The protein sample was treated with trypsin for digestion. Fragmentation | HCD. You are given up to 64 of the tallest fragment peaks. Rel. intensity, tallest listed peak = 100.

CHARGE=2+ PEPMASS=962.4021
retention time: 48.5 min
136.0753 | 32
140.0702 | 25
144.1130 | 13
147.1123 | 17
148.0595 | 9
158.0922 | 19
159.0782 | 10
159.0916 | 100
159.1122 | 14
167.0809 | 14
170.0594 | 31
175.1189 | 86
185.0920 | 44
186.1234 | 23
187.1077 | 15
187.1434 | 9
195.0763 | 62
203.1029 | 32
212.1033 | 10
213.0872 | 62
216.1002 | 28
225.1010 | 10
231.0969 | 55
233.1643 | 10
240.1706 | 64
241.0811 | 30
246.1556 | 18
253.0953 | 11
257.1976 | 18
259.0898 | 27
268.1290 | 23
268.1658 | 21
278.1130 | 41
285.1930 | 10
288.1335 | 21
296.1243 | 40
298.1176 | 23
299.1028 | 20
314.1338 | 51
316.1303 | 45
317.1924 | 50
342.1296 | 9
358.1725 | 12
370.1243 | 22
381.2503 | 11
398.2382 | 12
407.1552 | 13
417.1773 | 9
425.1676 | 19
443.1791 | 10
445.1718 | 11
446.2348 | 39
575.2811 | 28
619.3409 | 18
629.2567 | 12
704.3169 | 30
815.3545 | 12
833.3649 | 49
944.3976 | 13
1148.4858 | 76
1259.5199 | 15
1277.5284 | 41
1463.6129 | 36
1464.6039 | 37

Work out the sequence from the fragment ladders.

For the precursor at m/z 962.4021 in charge state 2+, the neutral mass is 1922.790 Da.

y series, C-terminal residue first, counted from water plus a proton (19.018):
y1 175.1189: +156.1011 = R
y2 246.1556: +71.0367 = A
y3 317.1924: +71.0368 = A
y4 446.2348: +129.0424 = E
y5 575.2811: +129.0463 = E
y6 704.3169: +129.0358 = E
y7 833.3649: +129.0480 = E
y9 1148.4858: +315.1209 = a gap consistent with E + W
y10 1277.5284: +129.0426 = E
y11 1463.6129: +186.0845 = W
Remaining mass between the last y ion and MH+: 460.18 = a gap (residues unknown)

Together the steps give {460.18}WE{315.1209}EEEEAAR, with each open stretch written as its mass.

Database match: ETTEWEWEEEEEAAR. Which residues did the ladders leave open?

460.18 = ETTE (calculated 460.181)
315.1209 = WE (calculated 315.122)
The whole peptide comes to 1922.781 Da, against 1922.790 measured.

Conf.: 99%
Explained peaks: y1-17 (158.0922), imm(W) (159.0916), y1 (175.1189), a2 (203.1029), b2-18 (213.0872), b2 (231.0969), internal EE-18 (241.0811), y2 (246.1556), internal EE (259.0898), internal EW-28 (288.1335), internal EW-18 (298.1176), b3-18 (314.1338), internal EW (316.1303), y3 (317.1924), internal TEW (417.1773), b4-18 (443.1791), internal EWE (445.1718), y4 (446.2348), y5 (575.2811), b5-18 (629.2567), y6 (704.3169), y7-18 (815.3545), y7 (833.3649), y8-18 (944.3976), y9 (1148.4858), y10-18 (1259.5199), y10 (1277.5284), y11 (1463.6129), y11 isotope (1464.6039)